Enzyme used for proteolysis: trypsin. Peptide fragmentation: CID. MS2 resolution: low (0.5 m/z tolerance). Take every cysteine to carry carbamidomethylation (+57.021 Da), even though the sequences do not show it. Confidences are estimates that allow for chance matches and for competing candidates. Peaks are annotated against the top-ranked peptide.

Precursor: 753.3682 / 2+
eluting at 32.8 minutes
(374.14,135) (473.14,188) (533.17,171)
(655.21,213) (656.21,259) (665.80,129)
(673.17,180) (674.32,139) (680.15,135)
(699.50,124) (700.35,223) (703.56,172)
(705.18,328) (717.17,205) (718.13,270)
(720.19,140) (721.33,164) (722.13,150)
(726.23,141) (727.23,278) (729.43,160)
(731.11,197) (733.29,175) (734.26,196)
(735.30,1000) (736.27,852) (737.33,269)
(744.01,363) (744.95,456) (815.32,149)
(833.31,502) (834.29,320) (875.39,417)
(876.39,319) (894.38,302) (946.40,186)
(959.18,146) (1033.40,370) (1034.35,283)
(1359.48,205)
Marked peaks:
| m/z | ion |
|---|---|
| 705.18 | y6 |
| 833.31 | y8 |
| 946.40 | y9 |
| 1033.40 | y10 |
| 374.14 | b3 |
| 473.14 | b4 |
| 673.17 | b6 |
| 1359.48 | b13 |
| 815.32 | y8-18 |
| 655.21 | b6-18 |
| 656.21 | b6-17 |
| 744.01 | prec-18(2+) |
| 834.29 | y8 isotope |
| 1034.35 | y10 isotope |
Match: VCNVSLGASEQDVK [0.99]
Molecular formula: C61H104N18O24S
Theoretical neutral mass: 1504.7192 Da
Mass error: +1.8 ppm
Share of listed intensity explained: 35%
Cleavages seen: 6 of 13
Neutral mass: 1504.722 Da
Order taken from the database: V1-N3, G7-A8, S9-V13